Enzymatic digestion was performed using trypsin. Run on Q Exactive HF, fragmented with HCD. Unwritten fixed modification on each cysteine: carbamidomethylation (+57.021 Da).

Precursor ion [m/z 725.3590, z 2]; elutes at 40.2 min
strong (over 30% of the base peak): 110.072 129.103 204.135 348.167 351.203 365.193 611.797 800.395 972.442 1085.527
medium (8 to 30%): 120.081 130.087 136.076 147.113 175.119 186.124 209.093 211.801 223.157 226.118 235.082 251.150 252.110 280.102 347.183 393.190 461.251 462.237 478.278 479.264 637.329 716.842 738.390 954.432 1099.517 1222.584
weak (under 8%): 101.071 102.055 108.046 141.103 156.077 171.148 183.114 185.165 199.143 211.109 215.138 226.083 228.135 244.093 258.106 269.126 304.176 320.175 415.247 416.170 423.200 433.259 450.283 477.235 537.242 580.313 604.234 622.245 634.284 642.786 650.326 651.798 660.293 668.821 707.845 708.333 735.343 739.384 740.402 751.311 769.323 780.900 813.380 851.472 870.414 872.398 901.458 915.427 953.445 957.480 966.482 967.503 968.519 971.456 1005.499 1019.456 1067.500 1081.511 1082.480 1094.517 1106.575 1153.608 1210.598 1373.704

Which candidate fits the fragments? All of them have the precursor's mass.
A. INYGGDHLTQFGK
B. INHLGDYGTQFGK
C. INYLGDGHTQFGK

B, sequence INHLGDYGTQFGK. Ion matches (b and y): 12 for A, 20 for B and 12 for C.

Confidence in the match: 0.99
Marked peaks: 101.071 = immonium Q | 110.072 = immonium H | 120.081 = immonium F | 129.103 = y1-H2O | 130.087 = y1-NH3 | 136.076 = immonium Y | 147.113 = y1 | 186.124 = y2-H2O | 204.135 = y2 | 211.109 = b2-NH3 | 223.157 = int. HL-CO | 228.135 = b2 | 251.150 = int. HL | 252.110 = int. NH | 347.183 = b3-H2O | 348.167 = b3-NH3 | 351.203 = y3 | 365.193 = b3 | 423.200 = int. HLGD | 450.283 = a4 | 461.251 = b4-NH3 | 462.237 = y4-NH3 | 478.278 = b4 | 479.264 = y4 | 580.313 = y5 | 611.797 = y11++ | 637.329 = y6 | 650.326 = b6 | 668.821 = y12++ | 716.842 = precursor-NH3++ | 800.395 = y7 | 870.414 = b8 | 915.427 = y8 | 953.445 = b9-H2O | 954.432 = b9-NH3 | 971.456 = b9 | 972.442 = y9 | 1081.511 = b10-H2O | 1085.527 = y10 | 1099.517 = b10 | 1222.584 = y11